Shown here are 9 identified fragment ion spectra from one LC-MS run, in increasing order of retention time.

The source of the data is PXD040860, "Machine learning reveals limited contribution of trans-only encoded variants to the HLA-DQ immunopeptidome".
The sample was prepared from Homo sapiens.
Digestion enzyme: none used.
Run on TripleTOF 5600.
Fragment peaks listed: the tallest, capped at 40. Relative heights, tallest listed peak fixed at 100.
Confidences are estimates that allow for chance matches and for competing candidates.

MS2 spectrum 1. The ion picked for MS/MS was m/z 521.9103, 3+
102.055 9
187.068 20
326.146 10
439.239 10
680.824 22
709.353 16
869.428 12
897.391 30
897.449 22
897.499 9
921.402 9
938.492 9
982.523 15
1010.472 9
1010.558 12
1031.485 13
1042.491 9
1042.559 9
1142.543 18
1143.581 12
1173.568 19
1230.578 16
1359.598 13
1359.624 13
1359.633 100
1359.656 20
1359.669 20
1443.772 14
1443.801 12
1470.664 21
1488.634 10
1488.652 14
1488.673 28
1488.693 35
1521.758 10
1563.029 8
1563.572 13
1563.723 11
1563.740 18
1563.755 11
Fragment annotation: 326.146 b3 +TSH | 439.239 b4 +I | 897.449 b8 | 1010.472 b9 +I | 1173.568 b10 +Y | 1230.578 b11 +G | 1359.633 b12 +E | 1488.673 b13 +E | 187.068 y2-H2O | 1470.664 b13-H2O | 869.428 a8 | 982.523 a9 | 1563.723 parent | 102.055 E immonium
Leading candidate: TSHIYTGHIYGEEG, high
Theoretical neutral mass: 1562.7001 Da; Explained intensity: 44%; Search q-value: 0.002; Protein match: Disintegrin and metalloproteinase domain-containing protein 10 (ADAM10, O14672); Order not fixed by the main ion series: T1-H3, Y5-H8

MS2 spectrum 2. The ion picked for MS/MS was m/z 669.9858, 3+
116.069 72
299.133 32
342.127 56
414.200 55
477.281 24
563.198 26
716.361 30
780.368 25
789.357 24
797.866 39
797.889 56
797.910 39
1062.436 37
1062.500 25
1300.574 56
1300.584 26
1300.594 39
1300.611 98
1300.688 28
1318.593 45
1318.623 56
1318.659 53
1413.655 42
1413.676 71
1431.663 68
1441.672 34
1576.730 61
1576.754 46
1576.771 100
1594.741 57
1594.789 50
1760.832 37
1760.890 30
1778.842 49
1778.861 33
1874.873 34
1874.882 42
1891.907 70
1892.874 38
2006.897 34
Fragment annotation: 116.069 y1 +P | 414.200 y4 +PSN | 1318.593 b11 | 1431.663 b12 +I | 716.361 b12^2 | 1594.741 b13 +Y | 797.889 b13^2 | 1778.842 b15 +PS | 1892.874 b16 +N | 299.133 y3-H2O | 1300.594 b11-H2O | 1413.676 b12-H2O | 1576.730 b13-H2O | 789.357 b13-NH3^2 | 1760.832 b15-H2O | 1874.873 b16-H2O | 342.127 internal-PED
Leading candidate: QKGEYRTNPEDIYPSNP, fairly high
Theoretical neutral mass: 2006.9334 Da; Explained intensity: 45%; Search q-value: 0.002; Protein match: CD44 antigen (CD44, P16070); Order not fixed by the main ion series: Q1-D11, P14-S15

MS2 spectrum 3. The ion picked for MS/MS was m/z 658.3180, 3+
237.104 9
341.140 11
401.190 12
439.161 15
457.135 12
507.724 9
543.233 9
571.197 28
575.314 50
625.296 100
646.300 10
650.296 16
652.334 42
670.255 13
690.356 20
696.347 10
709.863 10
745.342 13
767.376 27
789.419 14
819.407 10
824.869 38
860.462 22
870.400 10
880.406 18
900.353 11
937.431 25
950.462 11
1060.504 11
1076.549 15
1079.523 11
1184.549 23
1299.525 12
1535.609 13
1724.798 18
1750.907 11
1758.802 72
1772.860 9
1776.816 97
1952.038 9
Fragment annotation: 575.314 y5 | 690.356 y6 +D | 789.419 y7 +V | 860.462 y8 +A | 1076.549 y10 +TD | 652.334 y12^2 +AR | 709.863 y13^2 +D | 767.376 y14^2 +D | 824.869 y15^2 +D | 1776.816 y16 +Q | 937.431 y17^2 +P | 625.296 y17^3 | 670.255 b6 | 1184.549 b11 | 1758.802 y16-H2O | 880.406 b8-NH3
Leading candidate: VPQDDDARTDAVDSVVRD, high
Theoretical neutral mass: 1971.9134 Da; Explained intensity: 67%; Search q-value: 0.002; Protein match: Staphylococcal nuclease domain-containing protein 1 (SND1, Q7KZF4); Order not fixed by the main ion series: A7-R8, T9-D10, S14-D18

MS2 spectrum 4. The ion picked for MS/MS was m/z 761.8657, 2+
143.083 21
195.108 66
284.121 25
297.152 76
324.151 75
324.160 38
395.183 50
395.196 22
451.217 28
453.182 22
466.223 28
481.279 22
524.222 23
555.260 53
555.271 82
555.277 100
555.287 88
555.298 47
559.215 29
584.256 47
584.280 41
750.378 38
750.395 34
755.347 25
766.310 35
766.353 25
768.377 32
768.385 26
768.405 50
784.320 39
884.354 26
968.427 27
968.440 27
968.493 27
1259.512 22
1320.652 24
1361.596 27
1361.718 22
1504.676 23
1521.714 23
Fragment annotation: 555.277 y6 | 755.347 y8 +PC | 884.354 y9 +E | 481.279 b5 | 768.385 b8 +GTE | 968.440 b10 +PC | 143.083 y2-H2O | 750.378 b8-H2O
Leading candidate: LAPQAGTEPCPPEAAA, fairly high
Theoretical neutral mass: 1521.7133 Da; Explained intensity: 19%; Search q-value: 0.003; Protein match: Cation-independent mannose-6-phosphate receptor (IGF2R, P11717); Order not fixed by the main ion series: L1-A5, G6-T7, P9-C10, P11-A16

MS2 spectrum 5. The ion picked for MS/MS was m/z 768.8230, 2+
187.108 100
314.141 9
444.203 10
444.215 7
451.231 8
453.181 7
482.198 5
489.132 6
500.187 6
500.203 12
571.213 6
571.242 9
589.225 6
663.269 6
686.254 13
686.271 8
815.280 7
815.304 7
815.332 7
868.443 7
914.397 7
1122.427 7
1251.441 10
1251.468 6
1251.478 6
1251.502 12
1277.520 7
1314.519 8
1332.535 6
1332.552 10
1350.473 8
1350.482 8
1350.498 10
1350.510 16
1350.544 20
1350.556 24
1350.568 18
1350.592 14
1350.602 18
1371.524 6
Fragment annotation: 187.108 y2 +PA | 663.269 b6 | 1122.427 b11 | 1251.468 b12 +E | 1350.544 b13 +V | 1332.535 b13-H2O | 314.141 internal-PES | 500.203 internal-PESGE | 571.242 internal-PESGEA
Leading candidate: FSSDPESGEADEVPA, fairly high
Theoretical neutral mass: 1535.6264 Da; Explained intensity: 38%; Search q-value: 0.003; Protein match: Scavenger receptor class F member 1 (SCARF1, Q14162); Order not fixed by the main ion series: F1-E6, S7-D11, P14-A15

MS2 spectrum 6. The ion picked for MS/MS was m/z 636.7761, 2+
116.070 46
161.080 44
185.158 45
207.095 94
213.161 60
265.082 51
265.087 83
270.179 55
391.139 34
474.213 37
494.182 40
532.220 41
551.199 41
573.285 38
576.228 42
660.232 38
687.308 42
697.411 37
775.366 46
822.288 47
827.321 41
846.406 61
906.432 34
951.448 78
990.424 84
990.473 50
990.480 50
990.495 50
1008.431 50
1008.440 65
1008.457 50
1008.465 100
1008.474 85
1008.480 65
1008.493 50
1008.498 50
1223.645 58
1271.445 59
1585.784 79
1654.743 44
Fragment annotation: 265.087 y2 +MD | 213.161 b2 +LV | 951.448 b10 | 1008.465 b11 +G | 775.366 b8-H2O | 846.406 b9-H2O
Leading candidate: LVGYGTDSASGMD, fairly high
Theoretical neutral mass: 1271.5340 Da; Explained intensity: 20%; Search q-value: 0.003; Protein match: Dipeptidyl peptidase 1 (CTSC, P53634); Order not fixed by the main ion series: L1-V2, G3-S10, M12-D13

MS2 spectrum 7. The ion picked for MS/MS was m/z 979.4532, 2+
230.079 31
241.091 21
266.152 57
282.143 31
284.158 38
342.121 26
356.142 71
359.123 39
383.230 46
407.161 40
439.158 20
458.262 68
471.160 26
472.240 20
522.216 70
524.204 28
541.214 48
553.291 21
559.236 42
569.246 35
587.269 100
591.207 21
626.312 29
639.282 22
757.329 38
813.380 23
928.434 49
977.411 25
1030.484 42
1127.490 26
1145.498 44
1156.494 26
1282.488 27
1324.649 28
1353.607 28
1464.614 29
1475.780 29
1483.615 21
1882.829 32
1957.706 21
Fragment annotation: 458.262 y5 | 813.380 y8 +PEE | 928.434 y9 +D | 559.236 b5 | 757.329 b7 +PT | 1030.484 b10 +TAT | 1145.498 b11 +D | 1882.829 b18 | 541.214 b5-H2O | 639.282 b6-NH3 | 1127.490 b11-H2O | 1353.607 b13-H2O | 1483.615 b14-NH3 | 266.152 internal-PSV-H2O | 284.158 internal-PSV | 356.142 internal-PEE | 359.123 internal-NDE | 383.230 internal-PSVV | 472.240 internal-PTTAT | 587.269 internal-PTTATD
Leading candidate: TVNDEPTTATDPEEPSVVG, fairly high
Theoretical neutral mass: 1956.8800 Da; Explained intensity: 59%; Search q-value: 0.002; Protein match: NEDD4-like E3 ubiquitin-protein ligase WWP2 (WWP2, O00308); Order not fixed by the main ion series: T1-E5, P6-T7, T8-T10, P12-E14, P15-V18

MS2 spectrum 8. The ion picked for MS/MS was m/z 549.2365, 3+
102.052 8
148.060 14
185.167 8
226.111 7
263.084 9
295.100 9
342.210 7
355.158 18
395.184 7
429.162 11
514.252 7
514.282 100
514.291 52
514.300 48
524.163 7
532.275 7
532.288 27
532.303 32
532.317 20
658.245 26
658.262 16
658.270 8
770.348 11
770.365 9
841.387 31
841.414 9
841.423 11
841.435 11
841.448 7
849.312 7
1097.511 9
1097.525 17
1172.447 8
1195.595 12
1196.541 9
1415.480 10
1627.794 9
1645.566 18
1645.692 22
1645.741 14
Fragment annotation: 148.060 y1 +E | 263.084 y2 +D | 342.210 b3 +VIE | 770.365 b7 | 841.387 b8 +A | 1195.595 b11 +PQE | 1415.480 y13-H2O | 185.167 a2 | 1645.692 parent
Leading candidate: VIEPDTDAPQEMGDE, fairly high
Theoretical neutral mass: 1644.6825 Da; Explained intensity: 18%; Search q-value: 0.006; Order not fixed by the main ion series: V1-E3, P4-D7, P9-E11, M12-G13

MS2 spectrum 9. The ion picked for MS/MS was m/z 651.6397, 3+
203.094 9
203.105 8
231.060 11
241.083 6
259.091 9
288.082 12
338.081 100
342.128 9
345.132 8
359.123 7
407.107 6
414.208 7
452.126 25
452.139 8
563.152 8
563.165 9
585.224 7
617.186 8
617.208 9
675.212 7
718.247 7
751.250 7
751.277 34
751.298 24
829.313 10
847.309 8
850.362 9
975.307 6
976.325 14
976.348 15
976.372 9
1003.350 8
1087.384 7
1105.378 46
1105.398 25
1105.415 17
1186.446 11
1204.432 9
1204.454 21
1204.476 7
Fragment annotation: 359.123 b3 +EDN | 617.208 b5 +EE | 718.247 b6 +T | 847.309 b7 +E | 976.348 b8 +E | 829.313 b7-H2O
Leading candidate: EDNEETEETPVPEPPKI, fairly high
Theoretical neutral mass: 1951.8898 Da; Explained intensity: 10%; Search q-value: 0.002; Protein match: Transmembrane protein 185A (TMEM185A, Q8NFB2); Order not fixed by the main ion series: E1-N3, T9-I17